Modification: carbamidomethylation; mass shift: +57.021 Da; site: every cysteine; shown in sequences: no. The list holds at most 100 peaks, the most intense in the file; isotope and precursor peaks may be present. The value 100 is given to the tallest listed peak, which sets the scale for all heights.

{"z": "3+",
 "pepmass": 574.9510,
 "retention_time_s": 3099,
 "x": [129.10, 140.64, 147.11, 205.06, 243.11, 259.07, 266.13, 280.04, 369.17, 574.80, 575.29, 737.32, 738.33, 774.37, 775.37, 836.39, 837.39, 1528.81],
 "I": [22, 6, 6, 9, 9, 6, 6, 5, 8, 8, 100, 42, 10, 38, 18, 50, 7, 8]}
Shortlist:
* GAHVEAGDVLGVNNEKN, strong
Modifications: none
Elemental formula: C71H115N23O27
Calculated mass: 1721.8333 Da
Error: -1.2 ppm
Intensity explained: 50%
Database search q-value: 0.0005
Protein: Methionyl-tRNA formyltransferase (fmt, P94463)
Organism: Bacillus subtilis
Observed mass: 1721.831 Da
Marked peaks: 774.37 (y7+) | 266.13 (b3+ +GAH) | 737.32 (b8+) | 369.17 (b8++) | 836.39 (b9+ +V) | 738.33 (b8+ isotope) | 775.37 (y7+ isotope) | 837.39 (b9+ isotope)

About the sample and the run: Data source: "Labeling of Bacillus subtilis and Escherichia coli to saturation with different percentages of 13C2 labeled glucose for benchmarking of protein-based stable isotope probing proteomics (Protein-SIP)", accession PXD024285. The study covers Escherichia coli and Bacillus subtilis subsp. subtilis 6051-HGW. Digested with trypsin. How were the spectra acquired? On Q Exactive Plus, using HCD.